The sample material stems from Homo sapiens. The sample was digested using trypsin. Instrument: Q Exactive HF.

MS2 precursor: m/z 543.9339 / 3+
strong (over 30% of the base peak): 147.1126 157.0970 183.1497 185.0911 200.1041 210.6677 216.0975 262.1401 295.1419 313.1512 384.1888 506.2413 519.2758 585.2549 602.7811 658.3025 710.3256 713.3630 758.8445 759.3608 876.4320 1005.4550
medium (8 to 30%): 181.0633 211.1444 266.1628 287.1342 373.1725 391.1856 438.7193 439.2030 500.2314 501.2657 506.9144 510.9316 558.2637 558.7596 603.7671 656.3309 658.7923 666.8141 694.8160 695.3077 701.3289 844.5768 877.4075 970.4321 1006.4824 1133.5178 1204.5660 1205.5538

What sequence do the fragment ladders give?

Taking the precursor at m/z 543.9339 with its charge of 3+, we get a neutral mass of 1628.780 Da.

y series, C-terminal end first, starting from the mass of water plus a proton (19.018):
y1 147.1126: +128.0948 = K
y2 262.1401: +115.0275 = possibly D
y3 391.1856: +129.0455 = E
y4 519.2758: +128.0902 = K
y5 656.3309: +137.0551 = H
y6 713.3630: +57.0321 = G
y7 876.4320: +163.0690 = Y
y8 1005.4550: +129.0230 = E
y9 1133.5178: +128.0628 = Q
y10 1204.5660: +71.0482 = A
From: last y ion; to: whole peptide (MH+); difference: 425.22 = a gap, not read here

What the steps support is [gap 425.22]AQEYGHKE[gap 115.0275]K; they leave the rest open.

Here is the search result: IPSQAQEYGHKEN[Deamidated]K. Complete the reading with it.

Gap 425.22 -> IPSQ (425.227)
Gap 115.0275 -> N[Deamidated] (115.027)
Peptide mass: 1628.779 Da (calculated).

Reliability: 0.99
Fragment ions: 147.1126 = y1+; 157.0970 = int(PS-CO); 183.1497 = a2+; 185.0911 = int(PS); 200.1041 = int(QA); 211.1444 = b2+; 216.0975 = int(SQ); 262.1401 = y2+; 266.1628 = int(HK); 287.1342 = int(SQA); 295.1419 = int(PSQ-H2O); 313.1512 = int(PSQ); 373.1725 = y3-H2O+; 384.1888 = int(PSQA); 391.1856 = y3+; 438.7193 = y7++; 501.2657 = y4-H2O+; 506.2413 = y13+++; 519.2758 = y4+; 558.2637 = y9-H2O++; 558.7596 = y9-NH3++; 602.7811 = y10++; 656.3309 = y5+; 658.3025 = y11-NH3++; 666.8141 = y11++; 701.3289 = y12-H2O++; 710.3256 = y12++; 713.3630 = y6+; 758.8445 = y13++; 876.4320 = y7+; 1005.4550 = y8+; 1133.5178 = y9+; 1204.5660 = y10+